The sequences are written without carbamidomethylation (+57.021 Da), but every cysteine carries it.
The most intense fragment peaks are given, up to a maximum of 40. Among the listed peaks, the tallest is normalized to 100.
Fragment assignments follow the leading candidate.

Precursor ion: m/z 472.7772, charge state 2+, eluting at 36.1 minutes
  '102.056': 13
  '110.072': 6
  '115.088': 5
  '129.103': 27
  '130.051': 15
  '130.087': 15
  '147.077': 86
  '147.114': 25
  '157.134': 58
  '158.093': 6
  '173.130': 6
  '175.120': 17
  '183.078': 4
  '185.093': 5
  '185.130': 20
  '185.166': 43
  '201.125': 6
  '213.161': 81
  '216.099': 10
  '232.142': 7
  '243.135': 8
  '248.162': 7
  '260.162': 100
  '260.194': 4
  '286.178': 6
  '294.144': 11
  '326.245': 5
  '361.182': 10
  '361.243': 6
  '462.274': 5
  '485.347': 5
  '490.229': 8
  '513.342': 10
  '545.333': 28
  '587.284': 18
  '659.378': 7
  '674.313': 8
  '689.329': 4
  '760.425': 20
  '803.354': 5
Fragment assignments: 147.114 y1, 248.162 y2, 361.243 y3, 545.333 y5, 659.378 y6, 760.425 y7, 185.130 b2, 286.178 b3, 129.103 y1-18, 130.087 y1-17, 157.134 a2
Candidate: ALTNPSLTK
Confidence: secure
Not ruled out: none close
Molecular formula: C41H73N11O14 | Share of listed intensity explained: 30% | Backbone bonds with an ion: 6 of 8 | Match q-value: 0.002 | Protein match: ATP synthase subunit 5, mitochondrial (ATP5, Q5A7P7) | Peptide ends: one end was not made by the enzyme

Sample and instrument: Species: Candida albicans. Digest: trypsin. Instrument and fragmentation method: LTQ Orbitrap Elite, HCD.